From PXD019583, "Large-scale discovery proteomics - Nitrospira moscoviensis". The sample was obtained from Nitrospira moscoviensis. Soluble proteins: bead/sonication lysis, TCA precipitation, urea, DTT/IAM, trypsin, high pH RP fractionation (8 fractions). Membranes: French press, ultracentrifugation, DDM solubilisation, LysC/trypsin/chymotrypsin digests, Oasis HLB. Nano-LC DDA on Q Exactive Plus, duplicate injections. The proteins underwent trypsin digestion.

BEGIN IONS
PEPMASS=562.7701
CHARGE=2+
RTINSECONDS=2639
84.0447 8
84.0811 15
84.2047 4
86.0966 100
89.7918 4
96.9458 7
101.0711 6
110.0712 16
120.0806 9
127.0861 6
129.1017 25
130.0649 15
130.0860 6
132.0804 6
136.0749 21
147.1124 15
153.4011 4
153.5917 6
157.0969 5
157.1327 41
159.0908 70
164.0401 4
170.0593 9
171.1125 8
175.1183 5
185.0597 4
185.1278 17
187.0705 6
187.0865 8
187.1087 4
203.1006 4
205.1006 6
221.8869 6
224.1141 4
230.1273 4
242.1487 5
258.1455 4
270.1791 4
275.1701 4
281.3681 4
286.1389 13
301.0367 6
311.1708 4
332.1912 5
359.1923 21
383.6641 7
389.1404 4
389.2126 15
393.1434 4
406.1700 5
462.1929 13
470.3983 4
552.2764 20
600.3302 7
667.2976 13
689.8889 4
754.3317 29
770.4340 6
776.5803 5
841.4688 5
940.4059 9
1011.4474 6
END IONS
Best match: LAWSDYGGQK
Confidence in the match: 0.99
Other contenders: nothing close
Mods: none; Calculated mass: 1123.5298 Da; Matched intensity: 64%; From protein: Orotate phosphoribosyltransferase (Modular protein) (NITMOv2_4558, A0A0K2GK03); Location: 38-47; Neutral mass: 1123.526 Da; Order not shown by the fragments: none
Labelled peaks: Imm-Q-NH3 = 84.0447, Imm-K-NH3 = 84.0811, Imm-L/I = 86.0966, Imm-Q = 101.0711, y(1)-H2O+ = 129.1017, y(1)-NH3+ = 130.0860, Imm-Y = 136.0749, y(1)+ = 147.1124, a(2)+ = 157.1327, Imm-W = 159.0908, b(2)+ = 185.1278, y(2)-NH3+ = 258.1455, y(2)+ = 275.1701, y(3)+ = 332.1912, internal WSD = 389.1404, y(4)+ = 389.2126, internal YGGQ = 406.1700, y(8)-NH3++ = 462.1929, y(5)+ = 552.2764, y(6)+ = 667.2976, y(7)+ = 754.3317, y(8)+ = 940.4059, y(9)+ = 1011.4474